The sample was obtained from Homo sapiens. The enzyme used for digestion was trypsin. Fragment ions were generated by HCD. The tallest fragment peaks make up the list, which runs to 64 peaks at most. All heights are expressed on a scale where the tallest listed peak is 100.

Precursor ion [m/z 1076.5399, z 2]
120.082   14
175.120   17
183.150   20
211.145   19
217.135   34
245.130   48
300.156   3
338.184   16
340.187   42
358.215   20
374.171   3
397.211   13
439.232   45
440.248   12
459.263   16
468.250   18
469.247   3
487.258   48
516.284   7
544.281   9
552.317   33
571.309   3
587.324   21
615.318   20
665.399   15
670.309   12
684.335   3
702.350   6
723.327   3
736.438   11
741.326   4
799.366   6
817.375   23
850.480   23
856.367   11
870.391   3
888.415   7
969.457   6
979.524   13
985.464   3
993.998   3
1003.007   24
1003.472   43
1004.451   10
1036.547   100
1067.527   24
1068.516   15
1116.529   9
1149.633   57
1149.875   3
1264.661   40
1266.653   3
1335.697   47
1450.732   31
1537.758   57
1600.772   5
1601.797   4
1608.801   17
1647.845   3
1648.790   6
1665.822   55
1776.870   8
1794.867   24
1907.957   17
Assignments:
1036.55	y9
1149.63	y10
1537.76	y14
1665.82	y16
487.26	b4
245.13	b2
1335.70	y12
439.23	y3
340.19	internal PLE
1264.66	y11
217.14	a2
552.32	y4
1450.73	y13
1794.87	y17
1003.01	y19(2+)
1067.53	precursor-18(2+)
817.38	b8
850.48	y7
587.32	a6
358.22	b3
183.15	internal PL-28
615.32	b6
211.15	internal PL
468.25	internal PLEGA
1608.80	y15
1907.96	y18
175.12	y1
338.18	y2
459.26	a4
665.40	y5
120.08	Imm-F
979.52	y8
397.21	internal PLEG
736.44	y6
544.28	b5
1116.53	b11
888.42	b9
516.28	a5
702.35	b7
1648.79	y16-17
799.37	b8-18
1600.77	b16
469.25	b4-18
994.00	y19-18(2+)
684.34	b7-18
300.16	internal LEG
Peptide call: FPLEGASDADIGENALLTYR 99%
PTMs: none
Formula: C95H146N24O33
Monoisotopic mass: 2151.0484 Da
Backbone bonds with an ion: 19 of 19
Precursor neutral mass: 2151.065 Da